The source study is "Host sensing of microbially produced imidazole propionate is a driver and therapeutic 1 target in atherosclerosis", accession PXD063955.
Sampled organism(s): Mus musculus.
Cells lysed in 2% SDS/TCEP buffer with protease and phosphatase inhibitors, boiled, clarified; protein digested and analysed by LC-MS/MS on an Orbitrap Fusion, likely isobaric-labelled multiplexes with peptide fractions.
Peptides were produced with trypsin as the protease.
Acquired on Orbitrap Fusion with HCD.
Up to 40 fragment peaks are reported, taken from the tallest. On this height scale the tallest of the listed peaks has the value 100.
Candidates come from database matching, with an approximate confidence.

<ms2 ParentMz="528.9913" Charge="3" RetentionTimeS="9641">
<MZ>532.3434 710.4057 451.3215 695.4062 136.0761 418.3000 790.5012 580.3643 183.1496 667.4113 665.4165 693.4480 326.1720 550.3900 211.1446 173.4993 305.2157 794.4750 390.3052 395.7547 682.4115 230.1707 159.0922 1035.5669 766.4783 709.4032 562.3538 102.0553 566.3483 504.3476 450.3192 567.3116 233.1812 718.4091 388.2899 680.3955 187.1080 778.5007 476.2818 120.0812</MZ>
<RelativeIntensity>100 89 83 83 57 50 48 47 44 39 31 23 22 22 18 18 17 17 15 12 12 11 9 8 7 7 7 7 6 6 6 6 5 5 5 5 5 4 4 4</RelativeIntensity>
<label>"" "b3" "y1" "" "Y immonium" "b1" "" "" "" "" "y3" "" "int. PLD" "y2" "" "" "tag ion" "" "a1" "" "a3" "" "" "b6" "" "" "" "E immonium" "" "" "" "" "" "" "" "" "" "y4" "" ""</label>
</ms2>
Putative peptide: [+304.2071]-IYEPLDVK[+304.2071]
Match confidence: high
Mods: a TMTpro tag on the N-terminus and a TMTpro tag on K8; Molecular formula: C62[13C]14H123N11[15N]4O20; Error: +6.4 ppm; Matched intensity: 43%; Bonds covered: 6 of 7; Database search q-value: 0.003; Organism: Mus musculus
Looks chimeric with: [+304.2071]-LNYVPLEK[+304.2071] (3+, m/z 528.66): b2 532.3434, y2 580.3643, y3 693.4480, b3 695.4062, y4 790.5012, b4 794.4750